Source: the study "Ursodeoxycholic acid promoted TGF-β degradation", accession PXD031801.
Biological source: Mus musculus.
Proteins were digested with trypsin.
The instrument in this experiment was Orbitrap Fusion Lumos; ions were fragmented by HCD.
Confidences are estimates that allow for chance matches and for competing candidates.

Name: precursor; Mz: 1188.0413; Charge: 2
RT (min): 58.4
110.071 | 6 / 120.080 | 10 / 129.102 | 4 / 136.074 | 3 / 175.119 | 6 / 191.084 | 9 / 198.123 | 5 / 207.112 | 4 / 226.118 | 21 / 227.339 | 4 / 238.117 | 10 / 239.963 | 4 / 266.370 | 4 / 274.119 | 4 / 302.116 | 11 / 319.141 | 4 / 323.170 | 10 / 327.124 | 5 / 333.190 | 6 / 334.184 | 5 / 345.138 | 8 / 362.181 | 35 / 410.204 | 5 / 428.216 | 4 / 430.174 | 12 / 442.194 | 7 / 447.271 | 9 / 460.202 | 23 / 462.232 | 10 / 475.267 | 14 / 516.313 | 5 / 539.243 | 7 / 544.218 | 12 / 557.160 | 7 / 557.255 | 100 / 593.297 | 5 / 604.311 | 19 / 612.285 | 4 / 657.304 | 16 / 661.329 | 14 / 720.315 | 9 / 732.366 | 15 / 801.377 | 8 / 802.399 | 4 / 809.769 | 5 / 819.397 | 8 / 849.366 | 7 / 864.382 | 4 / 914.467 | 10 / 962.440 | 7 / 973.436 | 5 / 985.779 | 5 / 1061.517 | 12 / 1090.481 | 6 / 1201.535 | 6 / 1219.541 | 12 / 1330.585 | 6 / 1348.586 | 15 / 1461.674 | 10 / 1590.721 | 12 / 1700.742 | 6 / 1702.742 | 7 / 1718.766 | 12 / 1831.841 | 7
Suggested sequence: (ac)-MQQNIQELEEQLEEEESAR 90%
Elemental formula: C96H155N27O41S | Theoretical neutral mass: 2374.0594 Da | Mass error: +3.6 ppm | Intensity explained: 30% | From protein: Myosin-9 (Myh9, Q8VDD5) | Measured neutral mass: 2374.068 Da | Residues whose order the peaks leave open: M1-Q2, S17-A18
Peak labels: y1 (175.12), y3 (333.19), y4 (462.23), y6 (720.32), y7 (849.37), y8 (962.44), y9 (1090.48), y10 (1219.54), y11 (1348.59), y12 (1461.67), y13 (1590.72), y14 (1718.77), y15 (1831.84), y16++ (973.44), b2 (302.12), b3 (430.17), b4 (544.22), b5 (657.30), y10-H2O (1201.54), y11-H2O (1330.59), y14-H2O (1700.74), a2 (274.12)